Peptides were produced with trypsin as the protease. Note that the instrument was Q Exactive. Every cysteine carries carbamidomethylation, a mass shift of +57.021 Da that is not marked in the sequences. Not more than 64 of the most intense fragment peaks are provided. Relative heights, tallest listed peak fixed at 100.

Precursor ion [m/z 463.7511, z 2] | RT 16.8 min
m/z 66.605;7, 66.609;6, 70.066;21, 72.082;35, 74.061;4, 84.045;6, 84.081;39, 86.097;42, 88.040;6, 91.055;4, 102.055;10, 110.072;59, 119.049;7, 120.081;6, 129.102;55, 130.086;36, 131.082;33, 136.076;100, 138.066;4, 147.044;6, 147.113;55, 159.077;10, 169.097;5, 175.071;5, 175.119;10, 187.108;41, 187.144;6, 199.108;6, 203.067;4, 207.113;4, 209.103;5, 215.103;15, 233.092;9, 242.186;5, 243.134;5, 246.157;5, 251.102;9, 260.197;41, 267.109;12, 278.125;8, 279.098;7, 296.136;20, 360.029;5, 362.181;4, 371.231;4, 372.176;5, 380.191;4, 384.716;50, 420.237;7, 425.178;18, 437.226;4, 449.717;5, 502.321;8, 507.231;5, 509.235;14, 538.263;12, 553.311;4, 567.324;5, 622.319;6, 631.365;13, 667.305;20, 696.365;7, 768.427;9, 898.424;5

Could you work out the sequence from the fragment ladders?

Converting the precursor at m/z 463.7511 (2+) to neutral mass gives 925.488 Da.

y ladder from the C-terminus, baseline water + proton = 19.018:
y1 147.113: +128.095 = K
y2 260.197: +113.084 = L/I
y4 502.321: +242.124 = a gap that could be E + L/I, or K + N
y5 631.365: +129.044 = E
y6 768.427: +137.062 = H
What is left from the last y ion to MH+: 158.07 = a gap that could be A + S, or G + T

Start at 1.007 (a proton) and follow the b series from the N-terminus:
b2 159.077: +158.070 = a gap that could be A + S, or G + T
b3 296.136: +137.059 = H
b4 425.178: +129.042 = E
b5 538.263: +113.085 = L/I
b6 667.305: +129.042 = E
Difference between MH+ less water and the last b ion: 241.18 = a gap that could be K + L/I

These steps get as far as <gap 158.070>HELELK, leaving the gaps open. Leu and Ile weigh the same, so both are written L.

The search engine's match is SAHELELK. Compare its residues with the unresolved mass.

The gap of 158.070 is SA, calculated 158.069.
Whole peptide: calculated 925.487 Da, measured 925.488.

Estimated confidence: firm, 99%
Peak labels: 147.113 = y1, 260.197 = y2, 502.321 = y4, 631.365 = y5, 768.427 = y6, 384.716 = y6^2, 420.237 = y7^2, 159.077 = b2, 296.136 = b3, 425.178 = b4, 538.263 = b5, 667.305 = b6, 129.102 = y1-18, 130.086 = y1-17, 242.186 = y2-18, 371.231 = y3-18, 278.125 = b3-18, 131.082 = a2, 209.103 = internal AH, 243.134 = internal EL, 267.109 = internal HE, 362.181 = internal HEL-18, 372.176 = internal ELE, 380.191 = internal HEL, 509.235 = internal HELE, 84.045 = Imm-E-18, 84.081 = Imm-K-17, 86.097 = Imm-L/I, 102.055 = Imm-E, 110.072 = Imm-H